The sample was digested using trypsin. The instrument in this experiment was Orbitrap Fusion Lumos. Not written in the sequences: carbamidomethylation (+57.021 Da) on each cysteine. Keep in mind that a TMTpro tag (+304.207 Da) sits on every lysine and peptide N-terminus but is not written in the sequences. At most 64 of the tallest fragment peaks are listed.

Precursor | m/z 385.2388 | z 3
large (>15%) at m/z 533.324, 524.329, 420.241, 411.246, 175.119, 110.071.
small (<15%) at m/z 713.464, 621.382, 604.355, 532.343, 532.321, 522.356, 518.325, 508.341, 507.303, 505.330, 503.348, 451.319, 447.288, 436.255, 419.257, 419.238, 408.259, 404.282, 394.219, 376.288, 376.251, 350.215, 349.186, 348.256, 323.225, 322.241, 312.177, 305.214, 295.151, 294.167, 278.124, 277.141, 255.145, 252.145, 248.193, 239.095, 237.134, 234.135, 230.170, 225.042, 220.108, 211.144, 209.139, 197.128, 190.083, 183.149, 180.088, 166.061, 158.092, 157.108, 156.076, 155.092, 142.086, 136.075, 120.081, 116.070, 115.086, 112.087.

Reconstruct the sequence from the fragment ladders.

Given a precursor m/z of 385.2388 and a charge of 3+, the neutral mass equals 1152.695 Da.

y series, C-terminal residue first, counted from water plus a proton (19.018):
y1 175.119: +156.101 = R
y2 312.177: +137.058 = H
y3 411.246: +99.069 = V
y4 524.329: +113.083 = L/I
y5 621.382: +97.053 = P
Mass difference, last y ion to MH+: 532.32 = a gap that could be D + L/I, or E + V, or M + P, after taking off the terminal +304.21

The b ladder begins at 1.007 (a proton) and is read from the N-terminus:
b1 420.241: +419.234 = D with the terminal +304.21
b2 533.324: +113.083 = L/I

Match: DIPIVHR, calculated mass 1152.694 Da. The mass differences alone cannot distinguish L from I.

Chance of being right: 0.99
Identified fragments: 175.119 y1 | 312.177 y2 | 411.246 y3 | 524.329 y4 | 621.382 y5 | 420.241 b1 | 533.324 b2 | 157.108 y1-H2O | 158.092 y1-NH3 | 294.167 y2-H2O | 295.151 y2-NH3 | 394.219 y3-NH3 | 507.303 y4-NH3 | 604.355 y5-NH3 | 505.330 a2 | 183.149 internal IP-CO | 209.139 internal VH-CO | 211.144 internal IP | 237.134 internal VH | 350.215 internal IVH | 110.071 imm. H | 112.087 imm. R-NH3 | 305.214 cleaved tag